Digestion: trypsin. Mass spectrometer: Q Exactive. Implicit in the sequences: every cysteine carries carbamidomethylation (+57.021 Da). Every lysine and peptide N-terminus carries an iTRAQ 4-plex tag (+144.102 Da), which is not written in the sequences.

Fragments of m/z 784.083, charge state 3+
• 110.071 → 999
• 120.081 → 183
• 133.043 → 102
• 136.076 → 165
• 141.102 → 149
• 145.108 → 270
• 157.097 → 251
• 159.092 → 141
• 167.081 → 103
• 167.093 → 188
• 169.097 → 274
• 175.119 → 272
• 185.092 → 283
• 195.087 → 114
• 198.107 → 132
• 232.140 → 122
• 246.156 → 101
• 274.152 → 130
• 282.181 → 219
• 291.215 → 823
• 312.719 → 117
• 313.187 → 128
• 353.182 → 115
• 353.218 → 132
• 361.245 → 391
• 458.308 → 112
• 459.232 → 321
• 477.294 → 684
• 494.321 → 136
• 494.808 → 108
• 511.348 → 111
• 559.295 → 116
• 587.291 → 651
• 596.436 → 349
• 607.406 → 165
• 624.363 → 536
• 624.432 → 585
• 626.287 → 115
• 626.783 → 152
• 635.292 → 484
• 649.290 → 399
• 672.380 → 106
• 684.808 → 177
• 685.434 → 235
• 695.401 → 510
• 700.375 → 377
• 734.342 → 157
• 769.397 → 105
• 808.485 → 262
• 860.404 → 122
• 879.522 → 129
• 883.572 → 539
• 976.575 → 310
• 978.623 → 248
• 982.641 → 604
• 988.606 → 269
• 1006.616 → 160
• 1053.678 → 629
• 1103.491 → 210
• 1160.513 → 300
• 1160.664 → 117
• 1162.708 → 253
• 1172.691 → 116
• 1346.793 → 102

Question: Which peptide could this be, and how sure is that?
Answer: EGQQLCQDGHAVVVNILIGR [very strong, 99%]

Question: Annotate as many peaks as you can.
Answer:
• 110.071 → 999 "H immonium"
• 120.081 → 183 "none"
• 133.043 → 102 "C(cam) immonium"
• 136.076 → 165 "none"
• 141.102 → 149 "none"
• 145.108 → 270 "intact tag"
• 157.097 → 251 "none"
• 159.092 → 141 "none"
• 167.081 → 103 "none"
• 167.093 → 188 "none"
• 169.097 → 274 "none"
• 175.119 → 272 "y1"
• 185.092 → 283 "none"
• 195.087 → 114 "none"
• 198.107 → 132 "none"
• 232.140 → 122 "y2"
• 246.156 → 101 "a1"
• 274.152 → 130 "b1"
• 282.181 → 219 "none"
• 291.215 → 823 "none"
• 312.719 → 117 "none"
• 313.187 → 128 "VVN internal"
• 353.182 → 115 "none"
• 353.218 → 132 "none"
• 361.245 → 391 "none"
• 458.308 → 112 "y4"
• 459.232 → 321 "b3"
• 477.294 → 684 "none"
• 494.321 → 136 "none"
• 494.808 → 108 "none"
• 511.348 → 111 "none"
• 559.295 → 116 "a4"
• 587.291 → 651 "b4"
• 596.436 → 349 "none"
• 607.406 → 165 "none"
• 624.363 → 536 "none"
• 624.432 → 585 "none"
• 626.287 → 115 "none"
• 626.783 → 152 "none"
• 635.292 → 484 "none"
• 649.290 → 399 "b10 2+"
• 672.380 → 106 "a5"
• 684.808 → 177 "b11 2+"
• 685.434 → 235 "y6"
• 695.401 → 510 "none"
• 700.375 → 377 "b5"
• 734.342 → 157 "b12 2+"
• 769.397 → 105 "none"
• 808.485 → 262 "none"
• 860.404 → 122 "b6"
• 879.522 → 129 "none"
• 883.572 → 539 "y8"
• 976.575 → 310 "none"
• 978.623 → 248 "none"
• 982.641 → 604 "y9"
• 988.606 → 269 "none"
• 1006.616 → 160 "none"
• 1053.678 → 629 "y10"
• 1103.491 → 210 "b8"
• 1160.513 → 300 "b9"
• 1160.664 → 117 "none"
• 1162.708 → 253 "none"
• 1172.691 → 116 "none"
• 1346.793 → 102 "none"

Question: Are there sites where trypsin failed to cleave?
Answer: None.

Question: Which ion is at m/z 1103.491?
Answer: m/z 1103.491 is b8: the first 8 residues (EGQQLCQD), charge 1+.

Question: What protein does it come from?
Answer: 2-hydroxyacyl-CoA lyase 2 (Ilvbl, Q8BU33), residues 603 to 622.

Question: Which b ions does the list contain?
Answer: b1, b3, b4, b5, b6, b8, b9, b10, b11 and b12.